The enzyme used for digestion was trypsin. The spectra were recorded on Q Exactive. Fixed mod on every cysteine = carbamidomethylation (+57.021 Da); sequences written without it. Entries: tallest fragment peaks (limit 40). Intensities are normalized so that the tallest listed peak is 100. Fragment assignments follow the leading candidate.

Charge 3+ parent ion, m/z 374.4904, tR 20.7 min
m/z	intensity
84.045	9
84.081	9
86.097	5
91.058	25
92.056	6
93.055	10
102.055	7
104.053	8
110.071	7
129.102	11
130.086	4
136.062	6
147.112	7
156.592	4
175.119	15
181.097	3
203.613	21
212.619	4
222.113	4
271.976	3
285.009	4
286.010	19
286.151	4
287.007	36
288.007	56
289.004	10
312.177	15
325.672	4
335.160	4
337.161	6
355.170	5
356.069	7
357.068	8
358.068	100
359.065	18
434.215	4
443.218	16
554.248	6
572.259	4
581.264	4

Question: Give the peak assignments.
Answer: y1 = 175.119, y2 = 312.177, y2^2 = 156.592, y3 = 443.218, y3^2 = 222.113, y4 = 572.259, y5^2 = 335.160, b2 = 286.151, y4-H2O = 554.248, b3-H3PO4 = 355.170, b5-H3PO4 = 581.264, a1 = 102.055, immonium E-H2O = 84.045, immonium M = 104.053, immonium H = 110.071

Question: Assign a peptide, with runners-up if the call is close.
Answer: ERS(ph)PEMHR (confidence 0.99)